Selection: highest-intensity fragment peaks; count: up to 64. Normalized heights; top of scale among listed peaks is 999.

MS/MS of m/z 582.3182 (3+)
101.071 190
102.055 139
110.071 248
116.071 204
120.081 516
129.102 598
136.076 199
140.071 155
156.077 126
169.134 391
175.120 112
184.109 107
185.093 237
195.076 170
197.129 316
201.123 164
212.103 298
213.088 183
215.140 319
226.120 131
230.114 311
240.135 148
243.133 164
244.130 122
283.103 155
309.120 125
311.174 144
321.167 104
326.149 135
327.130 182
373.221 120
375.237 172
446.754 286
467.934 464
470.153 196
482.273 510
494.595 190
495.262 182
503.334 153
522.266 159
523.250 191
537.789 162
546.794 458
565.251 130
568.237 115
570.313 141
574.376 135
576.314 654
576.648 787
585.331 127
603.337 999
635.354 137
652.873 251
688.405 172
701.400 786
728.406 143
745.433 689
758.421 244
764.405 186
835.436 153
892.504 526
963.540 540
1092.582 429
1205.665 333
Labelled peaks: 603.337 is y11²⁺, 576.648 is precursor-NH3³⁺, 701.400 is y13²⁺, 745.433 is y7, 576.314 is precursor-H2O³⁺, 963.540 is y9, 892.504 is y8, 120.081 is imm. F, 482.273 is y9²⁺, 467.934 is y13³⁺, 546.794 is y10²⁺, 1092.582 is y10, 169.134 is int(PV-CO), 1205.665 is y11, 215.140 is int(LE-CO), 197.129 is int(PV), 230.114 is b2, 212.103 is b2-H2O, 446.754 is y8²⁺, 652.873 is y12²⁺, 758.421 is y14²⁺, 523.250 is b5-NH3, 101.071 is a1, 764.405 is b7-H2O, 213.088 is b2-NH3, 327.130 is b3-NH3, 688.405 is y6, 375.237 is y3, 201.123 is int(TV), 243.133 is int(LE), 537.789 is y10-H2O²⁺, 522.266 is b5-H2O, 503.334 is y4, 835.436 is b8-H2O, 311.174 is int(NPV), 728.406 is y7-NH3, 102.055 is imm. E, 635.354 is b6-H2O, 326.149 is b3-H2O, 373.221 is y7²⁺, 175.120 is y1
Sequence: QTNPVLEAFGNAKTVR, 99%
Mods: none; Monoisotopic mass: 1743.9268 Da; Error: +3.4 ppm; Cleavages seen: 12 of 15; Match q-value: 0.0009; Protein match: Myosin heavy chain, muscle-like isoform X2 (LOC103524328, A0A3Q0JLG5); Position in protein: 222-237; Neutral mass: 1743.933 Da

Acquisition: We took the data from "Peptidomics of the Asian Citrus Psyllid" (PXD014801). The origin of the sample is Diaphorina citri. The study develops methods to extract endogenous peptides from the Asian citrus psyllid, the insect vector of the bacteria causing Huanglongbing, and describes its native peptidome with a focus on candidate neuropeptides. Phenol, chloroform/methanol and TCA/acetone extraction methods were compared. Peptides extracted with phenol, chloroform/methanol or TCA/acetone methods, separated by centrifugal ultrafiltration, desalted, and analysed by high-resolution LC-MS/MS on an Orbitrap Fusion Lumos. The samples were not digested with a protease. The instrument used was Orbitrap Fusion Lumos.